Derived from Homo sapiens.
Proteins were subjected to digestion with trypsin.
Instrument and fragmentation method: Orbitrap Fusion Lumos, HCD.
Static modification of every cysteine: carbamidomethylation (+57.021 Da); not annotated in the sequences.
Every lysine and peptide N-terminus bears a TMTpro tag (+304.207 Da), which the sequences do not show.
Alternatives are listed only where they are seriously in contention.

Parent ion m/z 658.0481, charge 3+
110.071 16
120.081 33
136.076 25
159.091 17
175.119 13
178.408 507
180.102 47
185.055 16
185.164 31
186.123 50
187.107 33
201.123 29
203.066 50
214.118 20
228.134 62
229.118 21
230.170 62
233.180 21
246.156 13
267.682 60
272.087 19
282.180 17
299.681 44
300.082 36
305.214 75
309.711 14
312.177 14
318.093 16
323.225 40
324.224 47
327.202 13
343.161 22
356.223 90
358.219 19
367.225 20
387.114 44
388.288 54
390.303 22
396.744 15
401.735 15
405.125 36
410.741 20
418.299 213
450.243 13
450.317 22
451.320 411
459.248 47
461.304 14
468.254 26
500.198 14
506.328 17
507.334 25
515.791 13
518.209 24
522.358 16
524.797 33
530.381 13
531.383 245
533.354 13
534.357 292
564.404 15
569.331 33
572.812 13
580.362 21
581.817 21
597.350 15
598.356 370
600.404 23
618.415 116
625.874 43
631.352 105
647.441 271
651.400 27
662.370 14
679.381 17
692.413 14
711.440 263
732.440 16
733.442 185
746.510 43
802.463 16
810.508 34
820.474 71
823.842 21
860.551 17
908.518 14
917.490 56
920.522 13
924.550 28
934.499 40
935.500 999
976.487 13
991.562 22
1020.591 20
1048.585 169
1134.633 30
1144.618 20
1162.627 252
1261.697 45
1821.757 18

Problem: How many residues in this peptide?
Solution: 12 residues.

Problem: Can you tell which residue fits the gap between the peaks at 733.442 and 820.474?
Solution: A residue mass of 87.032, that of serine (S), matches the observed gap of 87.032.

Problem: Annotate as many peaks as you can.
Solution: int SD-H2O at 185.055, int NV-CO at 186.123, int LS at 201.123, int SD at 203.066, int NV at 214.118, int LN at 228.134, int DL at 229.118, y(2)-CH4SO 2+ at 267.682, y(2) 2+ at 299.681, int DSD-H2O at 300.082, cleaved tag at 305.214, int DSD at 318.093, y(3)-CH4SO 2+ at 324.224, int LNV at 327.202, int DLN at 343.161, y(3) 2+ at 356.223, a(1) at 390.303, int SDSD at 405.125, b(1) at 418.299, y(1) at 451.320, b(2) at 531.383, y(2)-CH4SO at 534.357, y(2) at 598.356, b(3)-H2O at 600.404, b(3) at 618.415, y(3)-CH4SO at 647.441, y(3) at 711.440, b(4) at 733.442, y(4)-CH4SO at 746.510, b(5)-H2O at 802.463, y(4) at 810.508, b(5) at 820.474, y(5)-CH4SO at 860.551, b(6)-H2O at 917.490, y(5) at 924.550, b(6) at 935.500, a(7) at 1020.591, b(7) at 1048.585, a(8) at 1134.633, b(8)-H2O at 1144.618, b(8) at 1162.627, b(9) at 1261.697

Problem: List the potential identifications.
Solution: LLSDSDLNVLM[+15.9949]K
How sure: 99%

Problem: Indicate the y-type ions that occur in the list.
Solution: y1, y2, y3, y4 and y5.

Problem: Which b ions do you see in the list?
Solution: b1, b2, b3, b4, b5, b6, b7, b8 and b9.